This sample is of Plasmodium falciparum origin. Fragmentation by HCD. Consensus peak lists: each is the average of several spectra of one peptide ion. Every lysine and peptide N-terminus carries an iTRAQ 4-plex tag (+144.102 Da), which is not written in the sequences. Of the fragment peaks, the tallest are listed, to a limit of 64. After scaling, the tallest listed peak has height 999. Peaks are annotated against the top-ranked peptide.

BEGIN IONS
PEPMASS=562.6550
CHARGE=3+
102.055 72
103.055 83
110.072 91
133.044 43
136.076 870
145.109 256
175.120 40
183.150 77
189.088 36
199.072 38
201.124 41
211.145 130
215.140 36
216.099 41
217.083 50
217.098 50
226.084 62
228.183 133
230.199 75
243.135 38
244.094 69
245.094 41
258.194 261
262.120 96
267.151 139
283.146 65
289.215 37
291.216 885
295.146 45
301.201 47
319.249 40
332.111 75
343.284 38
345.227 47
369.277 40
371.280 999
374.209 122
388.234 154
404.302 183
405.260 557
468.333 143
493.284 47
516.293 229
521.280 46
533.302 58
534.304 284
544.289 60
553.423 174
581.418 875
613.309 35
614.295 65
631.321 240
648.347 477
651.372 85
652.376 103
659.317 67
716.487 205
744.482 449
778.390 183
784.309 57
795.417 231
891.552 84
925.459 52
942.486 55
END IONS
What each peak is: 371.280 = b2, 291.216 = y1, 581.418 = b4, 136.076 = imm. Y, 405.260 = y2, 648.347 = y4, 744.482 = b5, 534.304 = y3, 258.194 = b1, 145.109 = whole tag, 631.321 = y4-17, 795.417 = y5, 516.293 = y3-18, 716.487 = a5, 778.390 = y5-17, 553.423 = a4, 388.234 = y2-17, 468.333 = b3, 267.151 = internal-FF-28, 211.145 = internal-IP, 374.209 = internal-PLY, 262.120 = internal-FN, 891.552 = b6, 183.150 = internal-IP-28, 230.199 = a1, 102.055 = imm. E, 244.094 = internal-NE, 226.084 = internal-NE-18, 942.486 = y6, 925.459 = y6-17, 521.280 = internal-PLYF, 295.146 = internal-FF, 216.099 = internal-NE-28, 343.284 = a2
Possible sequences:
1) IIPLYFFNENK | 99%
Mods: only the fixed ones
Formula: C77[13C]6H124N16[15N]2O19
Theoretical neutral mass: 1684.9432 Da
Matched intensity: 83%
Order not shown by the fragments: none